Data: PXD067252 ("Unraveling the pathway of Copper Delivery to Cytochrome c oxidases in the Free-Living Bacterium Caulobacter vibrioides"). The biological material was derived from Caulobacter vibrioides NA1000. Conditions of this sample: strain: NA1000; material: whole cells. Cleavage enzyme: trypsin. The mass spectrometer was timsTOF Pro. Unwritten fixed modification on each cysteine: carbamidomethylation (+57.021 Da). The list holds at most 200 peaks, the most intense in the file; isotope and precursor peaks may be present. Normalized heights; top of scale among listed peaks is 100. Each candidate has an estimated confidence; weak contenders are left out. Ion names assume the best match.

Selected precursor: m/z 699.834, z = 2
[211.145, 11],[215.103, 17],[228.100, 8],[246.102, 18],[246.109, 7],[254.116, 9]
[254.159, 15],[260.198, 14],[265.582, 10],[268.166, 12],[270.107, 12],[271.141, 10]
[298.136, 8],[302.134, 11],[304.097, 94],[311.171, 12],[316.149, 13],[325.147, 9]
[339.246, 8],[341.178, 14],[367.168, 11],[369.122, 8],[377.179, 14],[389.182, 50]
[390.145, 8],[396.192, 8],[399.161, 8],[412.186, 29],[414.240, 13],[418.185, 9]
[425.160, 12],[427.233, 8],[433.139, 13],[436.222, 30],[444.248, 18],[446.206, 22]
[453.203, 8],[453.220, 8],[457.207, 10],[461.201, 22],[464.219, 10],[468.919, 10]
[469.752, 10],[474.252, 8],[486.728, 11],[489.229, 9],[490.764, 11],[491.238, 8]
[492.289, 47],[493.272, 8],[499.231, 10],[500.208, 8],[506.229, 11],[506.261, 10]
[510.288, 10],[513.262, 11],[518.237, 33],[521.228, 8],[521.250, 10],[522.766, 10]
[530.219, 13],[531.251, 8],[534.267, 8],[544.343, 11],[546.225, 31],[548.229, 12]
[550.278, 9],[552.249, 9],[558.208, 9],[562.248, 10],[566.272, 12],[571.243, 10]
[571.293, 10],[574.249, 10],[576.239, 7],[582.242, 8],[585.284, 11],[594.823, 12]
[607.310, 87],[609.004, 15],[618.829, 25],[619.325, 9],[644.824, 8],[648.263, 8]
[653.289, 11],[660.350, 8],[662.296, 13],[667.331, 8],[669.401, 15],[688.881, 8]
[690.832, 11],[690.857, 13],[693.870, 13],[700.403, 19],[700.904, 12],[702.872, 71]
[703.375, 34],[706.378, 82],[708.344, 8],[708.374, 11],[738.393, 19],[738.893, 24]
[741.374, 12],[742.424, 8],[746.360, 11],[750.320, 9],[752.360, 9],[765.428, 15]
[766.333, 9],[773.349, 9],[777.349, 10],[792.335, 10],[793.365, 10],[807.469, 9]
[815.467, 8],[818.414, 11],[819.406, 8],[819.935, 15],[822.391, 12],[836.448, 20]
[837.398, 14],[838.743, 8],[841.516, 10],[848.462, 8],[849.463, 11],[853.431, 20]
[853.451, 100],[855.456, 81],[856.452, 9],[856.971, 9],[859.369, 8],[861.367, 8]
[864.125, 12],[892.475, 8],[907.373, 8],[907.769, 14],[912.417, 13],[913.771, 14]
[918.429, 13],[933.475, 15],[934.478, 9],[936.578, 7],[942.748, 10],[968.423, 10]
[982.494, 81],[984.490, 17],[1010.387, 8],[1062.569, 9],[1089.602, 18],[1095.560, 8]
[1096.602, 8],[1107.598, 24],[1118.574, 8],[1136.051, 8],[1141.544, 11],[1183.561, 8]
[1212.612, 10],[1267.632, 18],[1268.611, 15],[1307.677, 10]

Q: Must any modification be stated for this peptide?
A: Yes, it has deamidation on Q5.

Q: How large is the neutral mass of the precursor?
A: 1397.653 Da = 2 × (m/z − 1.00728).

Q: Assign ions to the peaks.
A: 853.451 (y7), 304.097 (b3), 607.310 (y5), 706.378 (y6), 982.494 (y8), 492.289 (y4), 546.225 (b5), 1267.632 (y11), 260.198 (y2), 316.149 (VDT internal), 690.832 (p-H2O(2+)), 427.233 (y7(2+))

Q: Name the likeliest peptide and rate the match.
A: MGDLQ[+0.9840]FVDTMIK [0.99]

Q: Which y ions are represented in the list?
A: y2, y4, y5, y6, y7, y8 and y11.